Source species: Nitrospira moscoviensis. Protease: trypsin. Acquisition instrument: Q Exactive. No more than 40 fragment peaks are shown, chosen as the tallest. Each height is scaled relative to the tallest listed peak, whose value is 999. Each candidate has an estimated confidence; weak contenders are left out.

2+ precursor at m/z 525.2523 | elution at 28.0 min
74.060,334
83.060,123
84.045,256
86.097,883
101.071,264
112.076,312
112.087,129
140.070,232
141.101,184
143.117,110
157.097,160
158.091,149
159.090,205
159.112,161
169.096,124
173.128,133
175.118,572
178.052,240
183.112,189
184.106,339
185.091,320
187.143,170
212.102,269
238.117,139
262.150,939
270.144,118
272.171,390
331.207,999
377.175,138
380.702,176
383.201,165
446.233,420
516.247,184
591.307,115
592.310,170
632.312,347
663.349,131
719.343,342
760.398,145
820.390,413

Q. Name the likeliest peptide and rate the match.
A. QTTSWDGVR 99%

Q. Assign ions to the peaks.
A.
ion	m/z
y1	175.118
y3	331.207
y4	446.233
y5	632.312
y6	719.343
y7	820.390
y1-NH3	158.091
b2-H2O	212.102
a1	101.071
parent-H2O++	516.247
imm. T	74.060
imm. Q-NH3	84.045
imm. R-NH3	112.087
imm. W	159.090

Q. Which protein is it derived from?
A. EVE domain-containing protein (NITMOv2_4415, A0A0K2GIL6), residues 35 to 43.

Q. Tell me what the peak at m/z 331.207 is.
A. Ion y3 is the peak at m/z 331.207: the last 3 residues (GVR), charge 1+.

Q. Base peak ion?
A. m/z: 331.207 | Ion: y3 | Description: the last 3 residues (GVR), charge 1+

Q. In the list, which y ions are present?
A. y1, y3, y4, y5, y6 and y7.